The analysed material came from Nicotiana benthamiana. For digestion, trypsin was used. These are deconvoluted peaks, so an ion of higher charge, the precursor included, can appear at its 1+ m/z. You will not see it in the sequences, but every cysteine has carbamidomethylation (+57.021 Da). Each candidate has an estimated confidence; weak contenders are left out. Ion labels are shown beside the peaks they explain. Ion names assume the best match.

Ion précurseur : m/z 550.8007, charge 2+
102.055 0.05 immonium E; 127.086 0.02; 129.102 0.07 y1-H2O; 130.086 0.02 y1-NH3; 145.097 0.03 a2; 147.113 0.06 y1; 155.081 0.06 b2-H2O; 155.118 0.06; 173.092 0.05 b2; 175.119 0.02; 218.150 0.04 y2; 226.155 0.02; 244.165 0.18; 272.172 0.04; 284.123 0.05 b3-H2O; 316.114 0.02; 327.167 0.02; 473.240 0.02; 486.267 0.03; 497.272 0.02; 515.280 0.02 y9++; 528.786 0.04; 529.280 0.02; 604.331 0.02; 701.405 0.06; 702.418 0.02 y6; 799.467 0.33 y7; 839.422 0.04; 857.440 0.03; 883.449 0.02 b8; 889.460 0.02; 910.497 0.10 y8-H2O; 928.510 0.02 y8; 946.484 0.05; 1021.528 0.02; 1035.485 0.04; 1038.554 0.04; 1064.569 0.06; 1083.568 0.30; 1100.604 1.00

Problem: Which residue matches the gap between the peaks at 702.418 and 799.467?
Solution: A difference of 97.049 is observed; it matches proline (P), residue mass 97.053.

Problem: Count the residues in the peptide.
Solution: The peptide is 10 residues long.

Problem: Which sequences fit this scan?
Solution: ATEPLKNEAK
Reliability: almost certain, 99%
Lower-ranked matches: none

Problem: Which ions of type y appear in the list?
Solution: y1, y2, y6, y7, y8 and y9.